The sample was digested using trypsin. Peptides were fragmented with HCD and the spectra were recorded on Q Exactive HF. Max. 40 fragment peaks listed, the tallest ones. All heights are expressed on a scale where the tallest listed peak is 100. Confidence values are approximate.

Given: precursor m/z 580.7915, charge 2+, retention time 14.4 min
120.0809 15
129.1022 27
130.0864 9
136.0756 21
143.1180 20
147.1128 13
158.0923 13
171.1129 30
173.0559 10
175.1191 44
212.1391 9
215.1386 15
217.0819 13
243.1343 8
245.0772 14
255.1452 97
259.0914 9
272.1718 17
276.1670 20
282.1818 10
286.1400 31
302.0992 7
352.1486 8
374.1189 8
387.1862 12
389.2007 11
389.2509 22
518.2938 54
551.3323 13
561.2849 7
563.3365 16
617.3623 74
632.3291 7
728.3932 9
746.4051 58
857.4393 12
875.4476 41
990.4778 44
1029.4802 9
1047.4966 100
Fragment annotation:
143.1180: a2
158.0923: y1-NH3
171.1129: b2
173.0559: int. GD
175.1191: y1
215.1386: int. IT
217.0819: int. DE-CO
243.1343: int. EI
245.0772: int. DE
259.0914: int. EE
276.1670: y2
286.1400: b3
302.0992: int. GDE
374.1189: int. DEE
389.2509: y3
518.2938: y4
617.3623: y5
728.3932: y6-H2O
746.4051: y6
857.4393: y7-H2O
875.4476: y7
990.4778: y8
1029.4802: y9-H2O
1047.4966: y9
Assignment: LGDEEVEITR
Conf.: very high
Close rivals: none close
PTMs: none
Calculated monoisotopic mass: 1159.5721 Da
Bonds covered: 9 of 9
Precursor neutral mass: 1159.568 Da
Residues whose order the peaks leave open: none